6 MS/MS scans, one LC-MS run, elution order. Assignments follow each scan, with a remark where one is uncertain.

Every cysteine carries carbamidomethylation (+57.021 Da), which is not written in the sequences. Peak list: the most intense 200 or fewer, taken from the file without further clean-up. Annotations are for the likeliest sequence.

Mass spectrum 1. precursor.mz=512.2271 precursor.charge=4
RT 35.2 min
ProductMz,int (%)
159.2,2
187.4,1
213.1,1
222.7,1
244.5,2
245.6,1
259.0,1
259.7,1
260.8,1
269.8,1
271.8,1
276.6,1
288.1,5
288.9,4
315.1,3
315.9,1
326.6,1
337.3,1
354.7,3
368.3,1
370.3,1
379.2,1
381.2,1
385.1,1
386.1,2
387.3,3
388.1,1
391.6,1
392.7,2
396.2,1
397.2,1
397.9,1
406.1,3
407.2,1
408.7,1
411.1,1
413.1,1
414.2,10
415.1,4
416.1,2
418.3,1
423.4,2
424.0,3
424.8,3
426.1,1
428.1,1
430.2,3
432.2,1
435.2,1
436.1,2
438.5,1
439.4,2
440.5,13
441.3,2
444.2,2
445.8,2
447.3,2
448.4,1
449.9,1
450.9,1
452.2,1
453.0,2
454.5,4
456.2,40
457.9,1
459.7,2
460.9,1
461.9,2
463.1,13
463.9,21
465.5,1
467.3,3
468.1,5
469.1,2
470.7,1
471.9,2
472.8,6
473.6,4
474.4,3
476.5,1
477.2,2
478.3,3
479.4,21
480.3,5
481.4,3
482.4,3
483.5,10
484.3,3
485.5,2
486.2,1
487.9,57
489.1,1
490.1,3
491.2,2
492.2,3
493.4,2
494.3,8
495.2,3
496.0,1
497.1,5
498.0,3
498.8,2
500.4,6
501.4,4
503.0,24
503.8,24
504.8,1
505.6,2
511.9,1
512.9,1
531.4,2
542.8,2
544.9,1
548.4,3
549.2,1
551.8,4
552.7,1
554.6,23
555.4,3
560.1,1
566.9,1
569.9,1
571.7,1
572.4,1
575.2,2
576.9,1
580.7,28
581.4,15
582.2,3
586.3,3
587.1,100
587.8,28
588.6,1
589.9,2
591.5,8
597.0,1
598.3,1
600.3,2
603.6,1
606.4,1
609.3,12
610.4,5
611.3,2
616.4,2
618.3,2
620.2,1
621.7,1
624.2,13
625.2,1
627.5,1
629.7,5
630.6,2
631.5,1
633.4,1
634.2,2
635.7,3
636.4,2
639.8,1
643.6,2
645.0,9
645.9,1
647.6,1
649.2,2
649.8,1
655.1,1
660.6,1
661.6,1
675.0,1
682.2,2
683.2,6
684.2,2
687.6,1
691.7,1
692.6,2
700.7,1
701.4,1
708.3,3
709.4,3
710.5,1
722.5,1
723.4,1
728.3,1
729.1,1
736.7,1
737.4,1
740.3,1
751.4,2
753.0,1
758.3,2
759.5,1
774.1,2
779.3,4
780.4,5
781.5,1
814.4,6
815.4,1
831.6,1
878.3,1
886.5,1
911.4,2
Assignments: y9++ 580.7, y10++ +E 645.0, y14+++ 587.1, b2 +TG 159.2, b3 +E 288.1, b7 758.3, y5-H3PO4 600.3, y8-H3PO4++ 503.0, b9-H2O++ 463.9, b11-H2O++ 587.8, y14-H3PO4+++ or y13+++ 554.6, p-H3PO4++++ 487.9, b7 isotope 759.5
Ranking: {"TGEPDEEEGTFRSS(+79.97)IRR": "low", "TGEPDEEEGTFRS(+79.97)SIRR": "low", "TGEPDEEEGT(+79.97)FRSSIRR": "very low"}
The fragments leave the site open.
Source protein: Phospholemman (Fxyd1, Q9Z239)
Location: 70-86

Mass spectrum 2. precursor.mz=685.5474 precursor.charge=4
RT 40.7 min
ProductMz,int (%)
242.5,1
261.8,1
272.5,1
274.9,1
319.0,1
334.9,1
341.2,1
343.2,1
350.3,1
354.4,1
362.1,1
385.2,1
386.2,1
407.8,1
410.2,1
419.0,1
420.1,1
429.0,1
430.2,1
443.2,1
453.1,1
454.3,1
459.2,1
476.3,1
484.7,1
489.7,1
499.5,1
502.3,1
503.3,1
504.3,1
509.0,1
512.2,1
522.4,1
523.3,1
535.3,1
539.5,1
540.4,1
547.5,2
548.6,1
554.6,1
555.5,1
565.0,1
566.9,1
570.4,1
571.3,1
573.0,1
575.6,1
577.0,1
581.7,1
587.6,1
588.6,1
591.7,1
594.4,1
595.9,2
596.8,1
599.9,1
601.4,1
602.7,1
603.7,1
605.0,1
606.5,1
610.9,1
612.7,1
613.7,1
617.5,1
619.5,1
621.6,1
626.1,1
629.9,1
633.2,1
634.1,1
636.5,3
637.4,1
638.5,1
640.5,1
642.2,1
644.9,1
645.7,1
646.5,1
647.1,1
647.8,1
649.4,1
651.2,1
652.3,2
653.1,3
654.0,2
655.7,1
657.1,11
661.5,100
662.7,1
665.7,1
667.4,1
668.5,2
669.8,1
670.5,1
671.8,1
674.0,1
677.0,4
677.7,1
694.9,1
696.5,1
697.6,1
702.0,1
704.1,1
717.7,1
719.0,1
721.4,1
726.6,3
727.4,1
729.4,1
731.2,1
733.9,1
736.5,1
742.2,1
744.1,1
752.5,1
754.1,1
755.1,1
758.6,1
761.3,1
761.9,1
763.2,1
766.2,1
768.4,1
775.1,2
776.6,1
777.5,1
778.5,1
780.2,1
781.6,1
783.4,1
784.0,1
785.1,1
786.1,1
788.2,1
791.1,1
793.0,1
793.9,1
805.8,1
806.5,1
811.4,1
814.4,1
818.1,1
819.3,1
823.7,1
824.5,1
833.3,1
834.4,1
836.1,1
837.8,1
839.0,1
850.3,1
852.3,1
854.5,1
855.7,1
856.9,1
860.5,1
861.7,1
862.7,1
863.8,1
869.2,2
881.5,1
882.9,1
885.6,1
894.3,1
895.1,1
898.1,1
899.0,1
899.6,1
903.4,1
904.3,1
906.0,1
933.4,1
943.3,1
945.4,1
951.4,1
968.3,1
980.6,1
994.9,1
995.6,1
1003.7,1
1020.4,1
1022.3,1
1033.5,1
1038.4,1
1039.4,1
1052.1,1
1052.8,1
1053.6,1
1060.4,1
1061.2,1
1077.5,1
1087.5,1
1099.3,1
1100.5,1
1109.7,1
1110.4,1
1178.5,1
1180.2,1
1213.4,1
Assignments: y17+++ 677.0, b12++ 726.6, p-H3PO4++++ 661.5
Ranking: {"(-17.03)-QLHGHREHDNEDLGDS(+79.97)AENHLPR": "high"}
Source protein: Histidine rich calcium binding protein (Hrc, G5E8J6)
Location: 114-136
Residues the ladder does not order: Q1-R6, E7-D12, L13-R23

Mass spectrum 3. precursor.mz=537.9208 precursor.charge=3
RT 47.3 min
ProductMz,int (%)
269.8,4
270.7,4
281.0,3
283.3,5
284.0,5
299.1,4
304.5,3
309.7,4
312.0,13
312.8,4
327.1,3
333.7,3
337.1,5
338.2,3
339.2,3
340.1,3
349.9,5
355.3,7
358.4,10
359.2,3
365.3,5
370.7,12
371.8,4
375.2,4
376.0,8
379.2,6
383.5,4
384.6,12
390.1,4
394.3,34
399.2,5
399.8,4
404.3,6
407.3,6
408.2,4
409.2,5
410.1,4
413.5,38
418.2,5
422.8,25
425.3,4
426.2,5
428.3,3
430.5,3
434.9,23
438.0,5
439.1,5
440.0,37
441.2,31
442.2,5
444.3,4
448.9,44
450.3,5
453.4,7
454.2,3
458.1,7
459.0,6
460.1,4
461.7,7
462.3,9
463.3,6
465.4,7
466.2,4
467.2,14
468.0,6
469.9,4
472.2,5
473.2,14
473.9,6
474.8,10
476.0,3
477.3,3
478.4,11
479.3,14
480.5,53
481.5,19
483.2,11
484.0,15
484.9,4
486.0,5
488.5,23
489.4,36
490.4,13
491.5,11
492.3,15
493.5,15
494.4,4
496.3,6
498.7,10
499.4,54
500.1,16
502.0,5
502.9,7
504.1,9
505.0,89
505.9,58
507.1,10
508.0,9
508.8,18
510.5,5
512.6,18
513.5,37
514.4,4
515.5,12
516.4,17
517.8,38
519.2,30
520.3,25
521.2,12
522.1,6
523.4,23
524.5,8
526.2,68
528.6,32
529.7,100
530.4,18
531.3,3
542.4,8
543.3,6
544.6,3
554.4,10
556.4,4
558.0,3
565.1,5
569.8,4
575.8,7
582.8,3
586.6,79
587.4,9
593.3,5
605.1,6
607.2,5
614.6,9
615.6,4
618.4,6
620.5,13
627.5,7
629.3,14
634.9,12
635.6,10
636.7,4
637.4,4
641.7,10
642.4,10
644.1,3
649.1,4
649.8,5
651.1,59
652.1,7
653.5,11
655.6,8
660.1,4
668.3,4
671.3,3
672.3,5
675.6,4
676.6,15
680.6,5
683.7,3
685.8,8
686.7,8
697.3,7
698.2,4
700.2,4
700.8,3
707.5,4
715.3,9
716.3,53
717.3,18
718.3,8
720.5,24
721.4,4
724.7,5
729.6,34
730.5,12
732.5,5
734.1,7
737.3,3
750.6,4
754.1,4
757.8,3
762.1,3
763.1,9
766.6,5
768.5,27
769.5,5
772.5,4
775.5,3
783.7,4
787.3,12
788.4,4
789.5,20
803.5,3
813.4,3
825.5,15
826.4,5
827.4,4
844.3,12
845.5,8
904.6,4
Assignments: y4 462.3, y6 +SS(+79.97) 716.3, y7 +A 787.3, y7++ 394.3, y8 +G 844.3, y8++ 422.8, y9++ +L 479.3, y14++ 729.6, b5 483.2, b8 +GDL 768.5, b9 +G 825.5, b9++ 413.5, b10++ +A 448.9, b11++ +S 492.3, y5 or y12++ 629.3, y6 isotope 717.3, b8 isotope 769.5, y7 isotope 788.4, b9 isotope 826.4, y8 isotope 845.5
Ranking: {"GPSLKGDLGASS(+79.97)PSMK": "moderate", "GPSLKGDLGASSPS(+79.97)MK": "very low", "GPSLKGDLGAS(+79.97)SPSMK": "very low"}
The fragments leave the site open.
Source protein: AHNAK nucleoprotein (Ahnak, E9Q616)
Location: 5088-5103

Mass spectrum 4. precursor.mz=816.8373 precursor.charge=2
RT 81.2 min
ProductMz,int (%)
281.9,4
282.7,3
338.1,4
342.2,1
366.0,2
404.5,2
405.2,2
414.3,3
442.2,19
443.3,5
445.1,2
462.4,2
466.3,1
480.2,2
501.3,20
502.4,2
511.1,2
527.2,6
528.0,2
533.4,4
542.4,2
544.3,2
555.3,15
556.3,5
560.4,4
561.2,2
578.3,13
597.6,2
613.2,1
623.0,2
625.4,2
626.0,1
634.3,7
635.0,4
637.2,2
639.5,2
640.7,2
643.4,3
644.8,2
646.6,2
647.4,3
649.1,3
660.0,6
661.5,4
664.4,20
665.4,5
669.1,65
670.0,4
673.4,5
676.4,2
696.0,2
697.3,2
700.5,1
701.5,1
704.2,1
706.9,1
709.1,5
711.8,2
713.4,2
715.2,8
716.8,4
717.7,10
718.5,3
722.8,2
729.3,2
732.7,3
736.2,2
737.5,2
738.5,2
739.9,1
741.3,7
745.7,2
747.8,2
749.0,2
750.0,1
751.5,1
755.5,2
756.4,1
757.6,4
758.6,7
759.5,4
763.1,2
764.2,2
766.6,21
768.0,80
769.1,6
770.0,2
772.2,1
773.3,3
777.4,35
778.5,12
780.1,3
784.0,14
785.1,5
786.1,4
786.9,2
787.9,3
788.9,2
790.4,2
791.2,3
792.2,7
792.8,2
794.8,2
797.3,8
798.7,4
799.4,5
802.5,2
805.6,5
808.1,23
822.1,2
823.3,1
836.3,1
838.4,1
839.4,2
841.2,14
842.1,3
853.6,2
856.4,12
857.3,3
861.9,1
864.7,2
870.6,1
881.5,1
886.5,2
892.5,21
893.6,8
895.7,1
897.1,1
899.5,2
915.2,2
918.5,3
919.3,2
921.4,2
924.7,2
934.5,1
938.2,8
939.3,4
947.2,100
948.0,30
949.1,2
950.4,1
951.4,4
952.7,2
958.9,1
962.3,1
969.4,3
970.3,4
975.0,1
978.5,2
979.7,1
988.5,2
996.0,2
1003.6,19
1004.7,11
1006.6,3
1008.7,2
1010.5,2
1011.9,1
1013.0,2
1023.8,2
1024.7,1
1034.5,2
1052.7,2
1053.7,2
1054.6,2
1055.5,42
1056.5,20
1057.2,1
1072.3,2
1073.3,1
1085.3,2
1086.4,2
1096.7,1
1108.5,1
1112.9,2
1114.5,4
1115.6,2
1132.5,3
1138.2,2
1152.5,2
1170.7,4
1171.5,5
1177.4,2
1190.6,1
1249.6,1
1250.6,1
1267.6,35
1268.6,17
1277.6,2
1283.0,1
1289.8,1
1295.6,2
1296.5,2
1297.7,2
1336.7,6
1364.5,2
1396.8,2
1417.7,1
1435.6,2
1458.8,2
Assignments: y3 +YYR 501.3, y4 +Y 664.4, y5 +L 777.4, y6 +D 892.5, y7 +Y 1055.5, y8 +D 1170.7, y9 +P 1267.6, y11++ +PS(+79.97) 766.6, b5 578.3, b6 +Y 741.3, b7 +D 856.4, b8 +L 969.4, b9 +Y 1132.5, y4-NH3 647.4, y10-H3PO4 1336.7, y10-H3PO4++ 669.1, b5-H3PO4 480.2, b6-H3PO4 643.4, b8-H2O 951.4, b9-H3PO4 1034.5, b9-H2O 1114.5, b10-H2O 1277.6, y10++ or y11-H3PO4++ 717.7, p-H3PO4++ 768.0, p-H2O++ 808.1, y3 isotope 502.4, y4 isotope 665.4, y5 isotope 778.5, b7 isotope 857.3, y6 isotope 893.6, y7 isotope 1056.5, b9-H2O isotope 1115.6, y9 isotope 1268.6
Ranking: {"TPS(+79.97)PDYDLYYYR": "very high"}
Source protein: Titin (Ttn, A2ASS6)
Location: 33859-33870
Residues the ladder does not order: P2-S3, Y10-R12

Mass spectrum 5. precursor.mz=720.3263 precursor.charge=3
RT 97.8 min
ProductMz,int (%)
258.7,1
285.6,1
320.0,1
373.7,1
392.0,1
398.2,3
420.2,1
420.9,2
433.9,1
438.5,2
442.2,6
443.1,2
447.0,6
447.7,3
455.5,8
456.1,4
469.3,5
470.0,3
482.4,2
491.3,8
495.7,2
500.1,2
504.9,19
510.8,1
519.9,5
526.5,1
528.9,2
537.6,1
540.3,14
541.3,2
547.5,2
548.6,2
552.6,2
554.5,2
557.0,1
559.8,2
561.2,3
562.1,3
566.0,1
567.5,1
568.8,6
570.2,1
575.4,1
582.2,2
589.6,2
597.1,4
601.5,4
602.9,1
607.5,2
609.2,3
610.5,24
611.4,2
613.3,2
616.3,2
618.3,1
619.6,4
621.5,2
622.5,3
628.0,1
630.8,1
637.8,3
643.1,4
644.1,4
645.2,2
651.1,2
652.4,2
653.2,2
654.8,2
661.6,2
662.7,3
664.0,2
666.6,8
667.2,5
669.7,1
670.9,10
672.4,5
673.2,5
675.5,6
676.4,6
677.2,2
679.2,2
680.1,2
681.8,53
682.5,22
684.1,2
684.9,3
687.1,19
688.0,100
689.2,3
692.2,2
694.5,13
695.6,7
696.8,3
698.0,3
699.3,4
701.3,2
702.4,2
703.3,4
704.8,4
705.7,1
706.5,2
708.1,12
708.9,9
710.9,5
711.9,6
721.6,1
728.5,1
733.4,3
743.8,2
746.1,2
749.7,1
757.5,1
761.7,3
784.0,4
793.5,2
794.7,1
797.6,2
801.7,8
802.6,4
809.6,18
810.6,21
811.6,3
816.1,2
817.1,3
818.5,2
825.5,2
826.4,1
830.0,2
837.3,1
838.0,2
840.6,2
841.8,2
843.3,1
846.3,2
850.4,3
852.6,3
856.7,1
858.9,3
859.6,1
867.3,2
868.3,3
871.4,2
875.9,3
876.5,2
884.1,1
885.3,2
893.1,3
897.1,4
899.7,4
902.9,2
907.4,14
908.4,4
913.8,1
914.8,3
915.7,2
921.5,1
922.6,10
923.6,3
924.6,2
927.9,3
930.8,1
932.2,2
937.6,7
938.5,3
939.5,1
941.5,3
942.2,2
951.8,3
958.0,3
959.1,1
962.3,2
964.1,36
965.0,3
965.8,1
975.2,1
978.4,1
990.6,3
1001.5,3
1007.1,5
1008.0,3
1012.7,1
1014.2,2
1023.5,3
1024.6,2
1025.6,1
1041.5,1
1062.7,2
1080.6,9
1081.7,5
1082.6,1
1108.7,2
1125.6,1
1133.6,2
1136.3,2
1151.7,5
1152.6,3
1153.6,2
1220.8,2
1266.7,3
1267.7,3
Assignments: y5 547.5, y6 +F 694.5, y7 +D 809.6, y8 +L 922.6, y10 +GT 1080.6, y11 +A 1151.7, y12 +D 1266.7, y15++ +SHE 810.6, b8++ 504.9, b9-H3PO4++ 491.3, b10-H3PO4++ 519.9, b11-H2O++ 610.5, b18-H3PO4++ 958.0, b4 or b9++ 540.3, b15-H3PO4++ or y15-H2O++ 801.7, p-H3PO4+++ 688.0, y6 isotope 695.6, y8 isotope 923.6, y10 isotope 1081.7, y11 isotope 1152.6, y12 isotope 1267.7
Ranking: {"RTS(+79.97)DSHEDAGTLDFSSLLK": "very low", "RTSDS(+79.97)HEDAGTLDFSSLLK": "very low", "RT(+79.97)SDSHEDAGTLDFSSLLK": "very low"}
The fragments leave the site open.
Source protein: Myosin-binding protein C, cardiac-type (Mybpc3, Q3UIK0)
Location: 288-306

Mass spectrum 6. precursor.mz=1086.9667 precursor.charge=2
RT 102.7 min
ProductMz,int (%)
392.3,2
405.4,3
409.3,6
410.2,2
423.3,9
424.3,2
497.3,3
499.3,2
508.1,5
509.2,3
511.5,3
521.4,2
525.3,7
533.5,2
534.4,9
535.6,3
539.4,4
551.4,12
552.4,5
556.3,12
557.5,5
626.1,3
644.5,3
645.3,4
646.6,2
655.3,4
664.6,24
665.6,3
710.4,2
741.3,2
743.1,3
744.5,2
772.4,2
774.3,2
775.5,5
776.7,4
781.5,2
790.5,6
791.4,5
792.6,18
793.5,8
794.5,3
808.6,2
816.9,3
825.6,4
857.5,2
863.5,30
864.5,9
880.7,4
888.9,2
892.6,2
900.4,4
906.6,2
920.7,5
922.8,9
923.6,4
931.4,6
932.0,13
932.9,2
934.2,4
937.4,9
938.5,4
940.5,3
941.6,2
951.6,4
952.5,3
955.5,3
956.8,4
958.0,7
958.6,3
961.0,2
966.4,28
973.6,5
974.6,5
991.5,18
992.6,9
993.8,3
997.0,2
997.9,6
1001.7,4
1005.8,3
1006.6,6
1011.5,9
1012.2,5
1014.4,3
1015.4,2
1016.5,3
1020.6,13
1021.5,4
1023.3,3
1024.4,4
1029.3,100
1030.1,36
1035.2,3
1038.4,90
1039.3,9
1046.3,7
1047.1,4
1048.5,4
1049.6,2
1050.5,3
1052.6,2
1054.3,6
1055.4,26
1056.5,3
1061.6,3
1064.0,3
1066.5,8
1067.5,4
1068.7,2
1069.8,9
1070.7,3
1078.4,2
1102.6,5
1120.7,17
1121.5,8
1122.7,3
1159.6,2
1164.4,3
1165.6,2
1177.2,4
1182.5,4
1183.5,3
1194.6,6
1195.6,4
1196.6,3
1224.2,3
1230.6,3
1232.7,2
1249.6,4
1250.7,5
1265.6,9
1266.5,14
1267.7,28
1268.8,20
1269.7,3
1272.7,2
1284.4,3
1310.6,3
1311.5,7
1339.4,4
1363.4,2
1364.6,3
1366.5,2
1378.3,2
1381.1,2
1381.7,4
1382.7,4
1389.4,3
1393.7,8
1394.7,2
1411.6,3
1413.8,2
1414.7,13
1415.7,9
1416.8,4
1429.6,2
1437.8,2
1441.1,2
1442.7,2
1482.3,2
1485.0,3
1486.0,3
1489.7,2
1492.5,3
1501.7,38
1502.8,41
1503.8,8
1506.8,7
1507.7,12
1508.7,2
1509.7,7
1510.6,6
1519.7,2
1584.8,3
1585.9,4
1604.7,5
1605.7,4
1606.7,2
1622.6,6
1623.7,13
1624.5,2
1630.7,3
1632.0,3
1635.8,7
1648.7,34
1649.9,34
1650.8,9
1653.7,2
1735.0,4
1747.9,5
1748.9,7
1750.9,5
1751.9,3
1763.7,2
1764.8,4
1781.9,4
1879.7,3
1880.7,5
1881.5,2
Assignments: y3 +EFK 423.3, y4 +Q 551.4, y5 +I 664.6, y6 +Q 792.6, y7 +A 863.5, y8 +Q 991.5, y9 +E 1120.7, y10 +F 1267.7, y11 +M(+15.99) 1414.7, y12 +S 1501.7, y13 +F 1648.7, y14 +V 1747.9, b5 525.3, b10 1182.5, b11 +Q 1310.6, b13 +AQ 1509.7, b14 +I 1622.6, b15 +Q 1750.9, b16 +E 1879.7, y4-NH3 534.4, y9-H2O 1102.6, y10-H2O 1249.6, b5-NH3 508.1, b6-NH3 655.3, b7-H2O 741.3, b9-H3PO4 955.5, b10-H2O 1164.4, b12-NH3 1364.6, b13-H3PO4 1411.6, b14-H2O 1604.7, b16-H3PO4 1781.9, a5 497.3, p-H3PO4++ 1038.4, y3 isotope 424.3, y4 isotope 552.4, y5 isotope 665.6, y6 isotope 793.5, y7 isotope 864.5, y8 isotope 992.6, y9 isotope 1121.5, b10-H2O isotope 1165.6, b10 isotope 1183.5, y10 isotope 1268.8, y11 isotope 1415.7, y12 isotope 1502.8, b13 isotope 1510.6, y13 isotope 1649.9, b15 isotope 1751.9, b16 isotope 1880.7
Ranking: {"GSS(+79.97)NVFSM(+15.99)FEQAQIQEFK": "moderate", "GS(+79.97)SNVFSM(+15.99)FEQAQIQEFK": "very low"}
The fragments leave the site open.
Source protein: Myosin regulatory light chain 2, atrial isoform (Myl7, Q9QVP4)
Location: 21-38

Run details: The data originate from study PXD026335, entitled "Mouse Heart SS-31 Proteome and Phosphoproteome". Taxonomy: Mus musculus. The protein sample was treated with trypsin for digestion. Fragmentation: CID. Expect fragment mass errors of up to 0.5 m/z.